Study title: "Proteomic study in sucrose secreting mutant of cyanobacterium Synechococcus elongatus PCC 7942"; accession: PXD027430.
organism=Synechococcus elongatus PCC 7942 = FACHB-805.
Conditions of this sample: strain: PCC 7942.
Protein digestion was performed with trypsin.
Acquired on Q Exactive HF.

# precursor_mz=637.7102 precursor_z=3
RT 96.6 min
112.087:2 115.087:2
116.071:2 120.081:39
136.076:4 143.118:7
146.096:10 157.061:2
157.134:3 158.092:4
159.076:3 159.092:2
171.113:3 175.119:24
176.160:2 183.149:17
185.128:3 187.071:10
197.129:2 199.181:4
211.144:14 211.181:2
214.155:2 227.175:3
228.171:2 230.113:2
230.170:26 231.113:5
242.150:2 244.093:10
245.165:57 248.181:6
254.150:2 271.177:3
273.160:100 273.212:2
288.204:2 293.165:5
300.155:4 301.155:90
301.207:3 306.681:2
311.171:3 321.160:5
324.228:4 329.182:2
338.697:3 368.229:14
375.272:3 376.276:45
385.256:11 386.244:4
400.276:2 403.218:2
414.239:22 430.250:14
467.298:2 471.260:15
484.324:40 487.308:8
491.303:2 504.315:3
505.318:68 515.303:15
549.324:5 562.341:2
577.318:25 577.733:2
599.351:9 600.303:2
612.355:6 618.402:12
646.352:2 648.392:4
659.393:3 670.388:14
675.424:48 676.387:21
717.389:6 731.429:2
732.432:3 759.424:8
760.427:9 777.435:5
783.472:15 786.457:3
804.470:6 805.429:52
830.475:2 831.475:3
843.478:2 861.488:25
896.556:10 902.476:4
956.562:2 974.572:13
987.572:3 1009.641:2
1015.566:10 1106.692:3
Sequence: [+229.1629]-AEFVEPLLLADVPLR
Match confidence: 0.99
Share of listed intensity explained: 40% | Measured neutral mass: 1910.109 Da
Assignments:
  505.318 y9++
  805.429 b5
  484.324 y4
  120.081 imm(F)
  230.170 tag ion
  577.318 b3
  175.119 y1
  676.387 b4
  783.472 y7
  670.388 y6
  368.229 y3-NH3
  430.250 b2
  385.256 y3
  1015.566 b7
  896.556 y8
  599.351 y5
  549.324 a3
  777.435 a5
  324.228 int PLL
  300.155 int LAD
  648.392 a4
  902.476 b6
  158.092 y1-NH3
  301.207 b1
  271.177 y2-NH3
  1106.692 y10
  659.393 y12-NH3++
  987.572 a7
  732.432 y13-H2O++
  467.298 y4-NH3
  1009.641 y9
  112.087 imm(R-NH3)
  273.212 a1
  288.204 y2
Another precursor seems to contribute: [+229.1629]-GLDPFFTALAETQLR (3+, m/z 636.69): b2 400.276, b3 515.303, b4 612.355, y5 646.352, y6 717.389, b5 759.424, y7 830.475